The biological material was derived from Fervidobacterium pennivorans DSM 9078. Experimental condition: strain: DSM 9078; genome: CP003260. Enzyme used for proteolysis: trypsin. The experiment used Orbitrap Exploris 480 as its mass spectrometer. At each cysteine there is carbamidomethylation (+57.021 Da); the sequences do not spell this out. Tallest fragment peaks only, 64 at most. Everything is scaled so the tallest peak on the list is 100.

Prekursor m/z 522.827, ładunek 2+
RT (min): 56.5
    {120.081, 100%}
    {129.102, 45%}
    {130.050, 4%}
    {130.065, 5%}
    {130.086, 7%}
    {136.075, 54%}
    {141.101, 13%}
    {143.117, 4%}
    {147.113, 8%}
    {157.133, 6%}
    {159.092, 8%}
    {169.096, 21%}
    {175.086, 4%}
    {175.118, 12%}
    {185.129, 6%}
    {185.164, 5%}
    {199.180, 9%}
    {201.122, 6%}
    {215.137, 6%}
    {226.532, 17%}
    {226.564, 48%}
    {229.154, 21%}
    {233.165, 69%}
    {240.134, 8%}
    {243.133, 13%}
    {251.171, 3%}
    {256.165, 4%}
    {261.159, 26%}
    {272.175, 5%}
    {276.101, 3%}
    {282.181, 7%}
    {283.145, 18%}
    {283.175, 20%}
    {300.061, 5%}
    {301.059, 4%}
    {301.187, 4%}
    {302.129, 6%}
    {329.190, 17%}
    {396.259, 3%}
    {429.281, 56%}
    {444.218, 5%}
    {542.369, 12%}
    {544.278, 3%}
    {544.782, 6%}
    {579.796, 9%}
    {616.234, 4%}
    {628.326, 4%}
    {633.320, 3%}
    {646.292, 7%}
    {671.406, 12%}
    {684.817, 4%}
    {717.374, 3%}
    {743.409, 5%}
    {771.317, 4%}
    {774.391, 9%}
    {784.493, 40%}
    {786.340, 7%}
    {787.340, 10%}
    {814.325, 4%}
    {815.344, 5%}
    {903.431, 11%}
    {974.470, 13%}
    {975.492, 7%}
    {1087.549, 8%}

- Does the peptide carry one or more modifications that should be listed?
  No modification to report.

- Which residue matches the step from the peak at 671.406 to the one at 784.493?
  Spacing 113.087 -> leucine or isoleucine (L/I), residue mass 113.084.

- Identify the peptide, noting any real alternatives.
  FIIEIPGKK, near certain

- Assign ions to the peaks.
  y1+ at 147.113, y4+ at 429.281, y5+ at 542.369, y6+ at 671.406, y7+ at 784.493, b2+ at 261.159, y1-H2O+ at 129.102, y1-NH3+ at 130.086, a2+ at 233.165, int. PGK at 283.175, int. IPGK at 396.259, imm. F at 120.081

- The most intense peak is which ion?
  At m/z 120.081 the ion is imm. F, which denotes the immonium ion of phenylalanine.

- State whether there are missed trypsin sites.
  After K8; 1 in total.

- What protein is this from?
  Diguanylate cyclase (GGDEF) domain-containing protein (Ferpe_0785, H9UBK9), residues 346 to 354.